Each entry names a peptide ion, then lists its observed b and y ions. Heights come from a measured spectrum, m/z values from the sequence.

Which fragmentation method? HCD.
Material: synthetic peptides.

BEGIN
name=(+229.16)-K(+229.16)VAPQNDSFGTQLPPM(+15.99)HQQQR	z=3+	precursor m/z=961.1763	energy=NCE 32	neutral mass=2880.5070
m/z | I(rel) | label
----- | ----- | -----
175.119 | 182 | y1
294.218 | 36 | b1 2+
303.178 | 36 | y2
343.752 | 73 | b2 2+
348.680 | 73 | y5 2+
379.270 | 272 | b3 2+
422.198 | 36 | y6 2+
427.797 | 36 | b4 2+
431.236 | 109 | y3
470.725 | 109 | y7 2+
491.826 | 164 | b5 2+
519.251 | 436 | y8 2+
548.848 | 164 | b6 2+
559.295 | 145 | y4
575.793 | 18 | y9 2+
587.428 | 400 | b1
606.361 | 999 | b7 2+
649.877 | 581 | b8 2+
686.497 | 309 | b2
696.354 | 218 | y5
723.411 | 291 | b9 2+
751.922 | 472 | b10 2+
757.534 | 636 | b3
802.446 | 327 | b11 2+
866.475 | 345 | b12 2+
923.017 | 109 | b13 2+
940.442 | 164 | y7
982.645 | 109 | b5
1037.495 | 654 | y8
1150.579 | 73 | y9
1211.715 | 200 | b7
1278.637 | 36 | y10
1298.747 | 127 | b8
1436.706 | 36 | y12
1445.815 | 73 | b9
1502.837 | 73 | b10
1603.884 | 54 | b11
1731.943 | 54 | b12
1845.027 | 36 | b13
END

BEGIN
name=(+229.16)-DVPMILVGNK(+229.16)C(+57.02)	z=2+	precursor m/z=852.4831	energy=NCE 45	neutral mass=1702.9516
m/z | I(rel) | label
----- | ----- | -----
179.048 | 30 | y1
345.197 | 999 | b1
444.266 | 220 | b2
536.306 | 50 | y2
541.318 | 90 | b3
650.349 | 30 | y3
672.359 | 190 | b4
707.371 | 120 | y4
785.443 | 100 | b5
806.439 | 60 | y5
898.527 | 50 | b6
919.523 | 30 | y6
997.595 | 10 | b7
1032.607 | 20 | y7
1260.701 | 20 | y9
END

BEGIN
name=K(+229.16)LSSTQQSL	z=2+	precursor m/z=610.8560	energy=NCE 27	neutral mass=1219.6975
m/z | I(rel) | label
----- | ----- | -----
132.102 | 120 | y1
219.134 | 330 | y2
347.193 | 300 | y3
373.734 | 110 | b5 2+
437.763 | 410 | b6 2+
471.349 | 280 | b2
501.793 | 859 | b7 2+
545.309 | 719 | b8 2+
558.381 | 230 | b3
645.413 | 370 | b4
746.461 | 519 | b5
874.520 | 999 | b6
1002.578 | 140 | b7
END

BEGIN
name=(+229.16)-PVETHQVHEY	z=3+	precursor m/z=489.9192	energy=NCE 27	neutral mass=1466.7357
m/z | I(rel) | label
----- | ----- | -----
182.081 | 390 | y1
311.124 | 110 | y2
397.224 | 230 | b5 2+
406.688 | 230 | y6 2+
426.291 | 260 | b2
448.183 | 240 | y3
457.212 | 350 | y7 2+
461.253 | 799 | b6 2+
510.787 | 569 | b7 2+
547.251 | 150 | y4
555.334 | 999 | b3
579.317 | 779 | b8 2+
643.838 | 320 | b9 2+
656.382 | 599 | b4
675.310 | 300 | y5
793.441 | 210 | b5
812.369 | 170 | y6
913.416 | 80 | y7
921.499 | 190 | b6
1020.568 | 370 | b7
END

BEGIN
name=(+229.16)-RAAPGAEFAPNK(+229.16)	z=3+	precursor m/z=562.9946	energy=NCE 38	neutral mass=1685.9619
m/z | I(rel) | label
----- | ----- | -----
193.639 | 10 | b1 2+
264.676 | 20 | b3 2+
294.189 | 599 | y3 2+
313.203 | 10 | b4 2+
329.708 | 60 | y4 2+
341.714 | 40 | b5 2+
376.276 | 250 | y1
377.232 | 90 | b6 2+
386.271 | 20 | b1
441.753 | 999 | b7 2+
457.308 | 10 | b2
490.319 | 350 | y2
515.288 | 639 | b8 2+
528.346 | 30 | b3
550.806 | 330 | b9 2+
587.371 | 949 | y3
658.409 | 140 | y4
682.420 | 20 | b5
753.457 | 40 | b6
805.477 | 30 | y5
882.500 | 200 | b7
1029.568 | 50 | b8
1100.605 | 60 | b9
END

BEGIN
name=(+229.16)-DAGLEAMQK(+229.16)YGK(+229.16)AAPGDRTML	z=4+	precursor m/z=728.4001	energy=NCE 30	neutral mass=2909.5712
m/z | I(rel) | label
----- | ----- | -----
132.102 | 60 | y1
263.142 | 48 | y2
345.197 | 265 | b1
395.200 | 24 | y7 2+
416.234 | 84 | b2
473.256 | 60 | b3
520.291 | 433 | y4
586.340 | 108 | b4
622.694 | 36 | y13 3+
644.866 | 36 | y10 2+
660.711 | 265 | b12 3+
665.380 | 108 | y14 3+
673.377 | 132 | y11 2+
684.390 | 349 | b13 3+
701.892 | 217 | b9 2+
708.069 | 999 | b14 3+
709.060 | 169 | y15 3+
715.382 | 265 | b5
732.739 | 409 | y16 3+
754.908 | 169 | y12 2+
783.424 | 60 | b10 2+
786.419 | 144 | b6
789.392 | 349 | y7
797.770 | 493 | b17 3+
832.455 | 108 | y19 3+
856.134 | 132 | y20 3+
860.429 | 72 | y8
931.467 | 96 | y9
933.537 | 84 | y13 2+
997.567 | 48 | y14 2+
1345.746 | 36 | y11
END

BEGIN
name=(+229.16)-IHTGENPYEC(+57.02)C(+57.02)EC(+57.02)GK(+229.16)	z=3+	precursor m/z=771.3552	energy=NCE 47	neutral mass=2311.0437
m/z | I(rel) | label
----- | ----- | -----
240.660 | 320 | b2 2+
291.184 | 270 | b3 2+
319.695 | 320 | b4 2+
343.254 | 999 | b1
376.276 | 280 | y1
384.216 | 490 | b5 2+
433.297 | 669 | y2
441.238 | 749 | b6 2+
480.313 | 839 | b2
489.764 | 150 | b7 2+
581.361 | 180 | b3
593.328 | 380 | y3
638.382 | 140 | b4
722.370 | 140 | y4
767.425 | 180 | b5
881.468 | 260 | b6
1042.432 | 40 | y6
1171.474 | 10 | y7
END

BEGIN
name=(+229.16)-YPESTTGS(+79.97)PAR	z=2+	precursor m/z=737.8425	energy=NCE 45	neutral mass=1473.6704
m/z | I(rel) | label
----- | ----- | -----
175.119 | 999 | y1
246.156 | 50 | y2
343.209 | 629 | y3
393.234 | 699 | b1
490.286 | 30 | b2
619.329 | 170 | b3
706.361 | 120 | b4
807.409 | 70 | b5
908.456 | 50 | b6
END

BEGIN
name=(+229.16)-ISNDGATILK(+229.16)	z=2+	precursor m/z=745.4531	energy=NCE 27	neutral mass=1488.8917
m/z | I(rel) | label
----- | ----- | -----
343.254 | 729 | b1
376.276 | 679 | y1
430.286 | 160 | b2
489.360 | 350 | y2
544.329 | 70 | b3
602.444 | 130 | y3
659.356 | 999 | b4
703.492 | 150 | y4
716.378 | 40 | b5
774.529 | 40 | y5
787.415 | 110 | b6
831.550 | 609 | y6
888.462 | 80 | b7
946.577 | 50 | y7
1001.547 | 100 | b8
1060.620 | 40 | y8
1114.631 | 100 | b9
1147.652 | 190 | y9
END

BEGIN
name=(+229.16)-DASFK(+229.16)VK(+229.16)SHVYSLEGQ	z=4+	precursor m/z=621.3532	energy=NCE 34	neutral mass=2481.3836
m/z | I(rel) | label
----- | ----- | -----
147.076 | 380 | y1
204.098 | 290 | y2
333.140 | 20 | y3
345.197 | 100 | b1
488.645 | 80 | b7 3+
504.300 | 40 | b5 2+
517.655 | 200 | b8 3+
553.834 | 10 | b6 2+
563.341 | 999 | b9 3+
596.364 | 559 | b10 3+
650.719 | 410 | b11 3+
679.729 | 519 | b12 3+
717.424 | 170 | b13 3+
732.463 | 30 | b7 2+
760.438 | 250 | b14 3+
775.979 | 10 | b8 2+
779.445 | 140 | b15 3+
844.509 | 30 | b9 2+
894.043 | 10 | b10 2+
1019.090 | 10 | b12 2+
END

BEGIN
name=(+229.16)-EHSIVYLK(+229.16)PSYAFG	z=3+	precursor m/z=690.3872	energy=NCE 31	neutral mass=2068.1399
m/z | I(rel) | label
----- | ----- | -----
223.108 | 100 | y2
248.639 | 20 | b2 2+
292.156 | 60 | b3 2+
294.145 | 10 | y3
348.698 | 160 | b4 2+
359.213 | 30 | b1
398.232 | 230 | b5 2+
479.763 | 90 | b6 2+
496.272 | 40 | b2
536.305 | 20 | b7 2+
583.304 | 80 | b3
641.293 | 130 | y6
696.388 | 90 | b4
714.934 | 999 | b8 2+
795.456 | 80 | b5
806.977 | 20 | b10 2+
888.508 | 60 | b11 2+
924.027 | 110 | b12 2+
958.520 | 30 | b6
998.551 | 60 | y7
1071.604 | 20 | b7
1111.635 | 40 | y8
1274.698 | 30 | y9
END

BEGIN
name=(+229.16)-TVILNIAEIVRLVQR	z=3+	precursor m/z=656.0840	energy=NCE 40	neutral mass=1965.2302
m/z | I(rel) | label
----- | ----- | -----
175.119 | 609 | y1
303.178 | 70 | y2
331.218 | 260 | b1
336.219 | 20 | y5 2+
385.753 | 100 | y6 2+
402.246 | 70 | y3
430.286 | 480 | b2
442.295 | 320 | y7 2+
506.817 | 30 | y8 2+
515.330 | 170 | y4
543.370 | 809 | b3
598.877 | 70 | y10 2+
655.899 | 80 | y11 2+
671.431 | 20 | y5
712.441 | 160 | y12 2+
726.461 | 120 | b11 2+
768.983 | 210 | y13 2+
770.500 | 999 | y6
783.003 | 70 | b12 2+
818.517 | 210 | y14 2+
832.537 | 80 | b13 2+
883.584 | 210 | y7
896.567 | 150 | b14 2+
954.619 | 90 | b7
1012.626 | 30 | y8
1083.663 | 210 | y9
1196.747 | 40 | y10
1310.790 | 50 | y11
1423.874 | 30 | y12
1636.027 | 20 | y14
END